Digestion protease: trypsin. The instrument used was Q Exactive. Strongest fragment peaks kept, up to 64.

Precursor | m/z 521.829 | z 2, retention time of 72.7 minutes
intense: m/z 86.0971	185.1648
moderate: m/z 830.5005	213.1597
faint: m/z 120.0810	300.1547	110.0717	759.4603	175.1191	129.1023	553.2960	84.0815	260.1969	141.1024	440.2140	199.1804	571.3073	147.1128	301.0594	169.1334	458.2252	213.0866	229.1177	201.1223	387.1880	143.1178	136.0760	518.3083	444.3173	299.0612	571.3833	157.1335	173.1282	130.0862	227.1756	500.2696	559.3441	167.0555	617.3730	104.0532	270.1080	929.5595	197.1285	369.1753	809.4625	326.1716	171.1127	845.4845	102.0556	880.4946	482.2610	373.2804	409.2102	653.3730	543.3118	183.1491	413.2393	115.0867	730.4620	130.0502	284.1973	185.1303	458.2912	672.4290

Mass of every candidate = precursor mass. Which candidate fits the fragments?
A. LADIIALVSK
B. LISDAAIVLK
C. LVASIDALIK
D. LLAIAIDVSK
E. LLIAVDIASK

C

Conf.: 0.99
Annotation: 84.0815 is immonium K-NH3, 86.0971 is immonium L/I, 129.1023 is y(1)-H2O, 130.0862 is y(1)-NH3, 143.1178 is int(VA-CO), 147.1128 is y(1), 157.1335 is int(AL-CO), 171.1127 is int(VA), 173.1282 is int(SI-CO), 185.1303 is int(AL), 185.1648 is a(2), 199.1804 is int(LI-CO), 201.1223 is int(SI), 213.1597 is b(2), 227.1756 is int(LI), 229.1177 is int(ID), 260.1969 is y(2), 284.1973 is b(3), 300.1547 is int(IDA), 373.2804 is y(3), 387.1880 is int(ASID), 413.2393 is int(IDAL), 444.3173 is y(4), 559.3441 is y(5), 672.4290 is y(6), 759.4603 is y(7), 830.5005 is y(8), 929.5595 is y(9)
Further peaks fit a co-eluting peptide: VPDLVVFPR, charge 2, m/z 521.31; its peaks: 175.1191 is y(1), 197.1285 is b(2), 518.3083 is y(4), 617.3730 is y(5), 730.4620 is y(6), 845.4845 is y(7)